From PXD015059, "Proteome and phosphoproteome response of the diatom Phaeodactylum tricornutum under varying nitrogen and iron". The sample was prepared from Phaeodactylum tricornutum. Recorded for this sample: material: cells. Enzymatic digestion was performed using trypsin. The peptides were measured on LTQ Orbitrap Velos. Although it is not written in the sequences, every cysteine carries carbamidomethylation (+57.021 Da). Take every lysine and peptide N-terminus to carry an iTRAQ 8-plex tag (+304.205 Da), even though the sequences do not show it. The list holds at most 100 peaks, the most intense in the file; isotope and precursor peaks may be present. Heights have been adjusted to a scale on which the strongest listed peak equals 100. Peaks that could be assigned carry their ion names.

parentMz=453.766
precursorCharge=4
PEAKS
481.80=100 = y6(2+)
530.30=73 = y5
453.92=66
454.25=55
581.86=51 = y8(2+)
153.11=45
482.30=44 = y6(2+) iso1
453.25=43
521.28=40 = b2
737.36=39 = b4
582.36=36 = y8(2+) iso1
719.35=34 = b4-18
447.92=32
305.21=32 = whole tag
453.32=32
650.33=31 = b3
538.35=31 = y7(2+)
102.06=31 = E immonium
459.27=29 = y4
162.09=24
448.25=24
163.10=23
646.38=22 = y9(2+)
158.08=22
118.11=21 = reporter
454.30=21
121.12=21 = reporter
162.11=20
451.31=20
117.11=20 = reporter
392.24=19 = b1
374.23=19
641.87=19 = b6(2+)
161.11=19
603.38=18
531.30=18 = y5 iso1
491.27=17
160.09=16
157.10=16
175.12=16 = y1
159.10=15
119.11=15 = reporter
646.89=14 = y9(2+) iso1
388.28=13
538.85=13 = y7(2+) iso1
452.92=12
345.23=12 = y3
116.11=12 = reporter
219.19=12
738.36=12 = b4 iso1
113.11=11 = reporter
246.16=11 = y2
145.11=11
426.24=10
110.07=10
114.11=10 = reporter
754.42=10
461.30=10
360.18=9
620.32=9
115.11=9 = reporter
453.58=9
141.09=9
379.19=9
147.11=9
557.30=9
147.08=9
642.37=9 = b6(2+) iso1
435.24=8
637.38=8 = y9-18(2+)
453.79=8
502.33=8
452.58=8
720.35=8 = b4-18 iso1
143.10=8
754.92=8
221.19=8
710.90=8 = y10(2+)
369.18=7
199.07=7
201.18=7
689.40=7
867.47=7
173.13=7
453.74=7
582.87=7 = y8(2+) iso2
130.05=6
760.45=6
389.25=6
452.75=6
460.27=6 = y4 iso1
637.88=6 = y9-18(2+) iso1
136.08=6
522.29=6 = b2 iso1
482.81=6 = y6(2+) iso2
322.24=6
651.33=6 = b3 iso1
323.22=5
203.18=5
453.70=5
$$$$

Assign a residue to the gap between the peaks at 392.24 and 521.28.
The distance between the peaks is 129.04, which fits the residue mass of glutamate (E), 129.04.

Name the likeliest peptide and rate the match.
1) SEESLKANVAR - 99%

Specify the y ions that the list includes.
y1, y2, y3, y4, y5, y6, y7, y8, y9 and y10.

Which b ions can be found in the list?
b1, b2, b3, b4 and b6.

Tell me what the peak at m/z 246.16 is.
The ion observed at m/z 246.16 is y2. It represents the last 2 residues (AR), charge 1+.

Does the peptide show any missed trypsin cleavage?
Count: 1. Location: after K6.